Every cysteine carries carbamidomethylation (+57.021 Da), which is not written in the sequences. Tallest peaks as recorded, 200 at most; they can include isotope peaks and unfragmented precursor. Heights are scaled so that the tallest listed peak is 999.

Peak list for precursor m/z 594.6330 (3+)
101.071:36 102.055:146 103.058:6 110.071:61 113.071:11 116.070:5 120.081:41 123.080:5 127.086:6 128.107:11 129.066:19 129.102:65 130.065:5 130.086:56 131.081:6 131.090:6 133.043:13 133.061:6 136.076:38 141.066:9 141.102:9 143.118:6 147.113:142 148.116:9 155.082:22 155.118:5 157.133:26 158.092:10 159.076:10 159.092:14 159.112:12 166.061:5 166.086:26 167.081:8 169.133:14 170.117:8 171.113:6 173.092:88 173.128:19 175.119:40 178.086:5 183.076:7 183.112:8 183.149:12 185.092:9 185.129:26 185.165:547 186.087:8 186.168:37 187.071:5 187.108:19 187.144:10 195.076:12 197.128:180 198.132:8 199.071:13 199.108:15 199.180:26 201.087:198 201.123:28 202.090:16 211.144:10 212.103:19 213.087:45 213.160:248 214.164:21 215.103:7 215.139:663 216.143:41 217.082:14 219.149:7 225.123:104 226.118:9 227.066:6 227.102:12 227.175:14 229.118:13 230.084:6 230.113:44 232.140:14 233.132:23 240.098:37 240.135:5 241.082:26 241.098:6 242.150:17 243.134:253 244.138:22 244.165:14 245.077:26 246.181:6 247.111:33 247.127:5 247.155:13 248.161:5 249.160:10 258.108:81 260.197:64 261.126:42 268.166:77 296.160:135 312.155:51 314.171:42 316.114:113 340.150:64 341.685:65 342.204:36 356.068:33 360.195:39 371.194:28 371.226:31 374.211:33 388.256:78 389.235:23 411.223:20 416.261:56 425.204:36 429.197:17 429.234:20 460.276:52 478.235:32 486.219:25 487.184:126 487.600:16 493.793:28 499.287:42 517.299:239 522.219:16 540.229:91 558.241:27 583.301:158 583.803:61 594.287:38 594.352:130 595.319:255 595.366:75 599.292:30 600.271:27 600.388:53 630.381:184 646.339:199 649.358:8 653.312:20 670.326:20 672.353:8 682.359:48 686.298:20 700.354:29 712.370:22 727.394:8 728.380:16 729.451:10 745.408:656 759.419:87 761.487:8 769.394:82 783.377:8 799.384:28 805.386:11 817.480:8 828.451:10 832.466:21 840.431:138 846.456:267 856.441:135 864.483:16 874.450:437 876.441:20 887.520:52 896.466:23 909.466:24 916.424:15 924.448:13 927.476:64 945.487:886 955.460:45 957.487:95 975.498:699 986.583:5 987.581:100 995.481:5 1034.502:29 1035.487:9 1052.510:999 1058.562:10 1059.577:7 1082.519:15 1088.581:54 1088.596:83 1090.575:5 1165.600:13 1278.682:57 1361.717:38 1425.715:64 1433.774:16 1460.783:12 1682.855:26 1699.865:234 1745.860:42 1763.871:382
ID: QEVM[Oxidation]LLPDASHEALGR (0.99)
PTMs: oxidation on M4 | Precursor error: -0.3 ppm | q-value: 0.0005 | From protein: Nuclear pore complex protein TPRb (NbTPRb, W6JJB4) | Protein positions: 665-680 | Observed mass: 1780.877 Da
Identified fragments: 1052.510 y(10) | 583.301 y(11)++ | 102.055 E immonium | 840.431 y(8) | 296.160 int. EAL-H2O | 487.184 b(4)-NH3 | 769.394 y(7) | 258.108 b(2) | 341.685 y(6)++ | 340.150 b(3)-NH3 | 1425.715 y(13) | 583.803 y(11)++ isotope | 110.071 H immonium | 1278.682 y(12) | 416.261 y(4) | 682.359 y(6) | 955.460 y(9) | 230.113 a(2) | 314.171 int. EAL | 175.119 y(1) | 360.195 int. VM[Oxidation]L | 1361.717 y(13)-CH4SO | 240.098 b(2)-H2O | 101.071 a(1) | 374.211 int. M[Oxidation]LL | 478.235 y(9)++ | 1034.502 y(10)-H2O | 371.194 int. EALG | 600.271 b(5)-NH3 | 241.082 b(2)-NH3 | 712.370 b(6)-H2O | 242.150 int. ALG | 1082.519 b(10)-H2O | 232.140 y(2) | 1165.600 y(11) | 924.448 b(8)-H2O | 1460.783 y(14)-CH4SO | 158.092 y(1)-NH3 | 1035.487 y(10)-NH3 | 103.058 E immonium isotope | 995.481 b(9)-H2O

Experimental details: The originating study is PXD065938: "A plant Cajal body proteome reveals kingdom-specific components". Species: Nicotiana benthamiana. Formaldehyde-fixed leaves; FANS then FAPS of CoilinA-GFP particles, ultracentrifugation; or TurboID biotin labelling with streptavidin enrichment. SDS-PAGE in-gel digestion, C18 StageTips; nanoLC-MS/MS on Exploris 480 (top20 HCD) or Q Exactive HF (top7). The sample: material: leaf nuclear fractions and isolated Cajal bodies; extract: fluorescence-activated sorted nuclei and particles, crosslink reversed; method: label-free, Orbitrap Exploris 480, top20 HCD; pooled peak list. Enzyme used for proteolysis: trypsin. Note that fragments of known charge are reported as if singly charged.